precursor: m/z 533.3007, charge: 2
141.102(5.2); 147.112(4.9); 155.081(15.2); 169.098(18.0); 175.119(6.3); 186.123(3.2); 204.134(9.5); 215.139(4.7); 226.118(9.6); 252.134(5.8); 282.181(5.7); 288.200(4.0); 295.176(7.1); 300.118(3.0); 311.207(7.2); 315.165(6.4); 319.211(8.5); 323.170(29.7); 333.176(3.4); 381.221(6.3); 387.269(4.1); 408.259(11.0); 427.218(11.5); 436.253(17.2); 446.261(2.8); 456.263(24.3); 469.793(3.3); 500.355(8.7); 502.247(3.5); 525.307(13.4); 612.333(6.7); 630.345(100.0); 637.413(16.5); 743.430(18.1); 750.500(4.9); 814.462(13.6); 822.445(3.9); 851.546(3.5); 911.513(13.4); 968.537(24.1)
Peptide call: PGPAIPSLEGK, 0.99
Intensity explained: 78%; Cleavages seen: 9 of 10; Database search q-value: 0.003; Precursor neutral mass: 1064.587 Da; Residues whose order the peaks leave open: P6-S7
Labelled peaks: y1 (147.112) | y2 (204.134) | y3 (333.176) | y4 (446.261) | y6 (630.345) | y7 (743.430) | y8 (814.462) | y9 (911.513) | y9++ (456.263) | y10 (968.537) | b2 (155.081) | b3 (252.134) | b4 (323.170) | b5 (436.253) | y2-H2O (186.123) | y3-H2O (315.165) | y6-H2O (612.333) | a4 (295.176) | a5 (408.259) | int PA-CO (141.102) | int PA (169.098) | int GPA (226.118) | int PAI (282.181) | int PSLE (427.218)

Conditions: Derived from Arabidopsis thaliana. The sample: strain: PSB-D; material: cell suspension culture. Proteins were proteolysed with trypsin. The spectra were recorded on Q Exactive.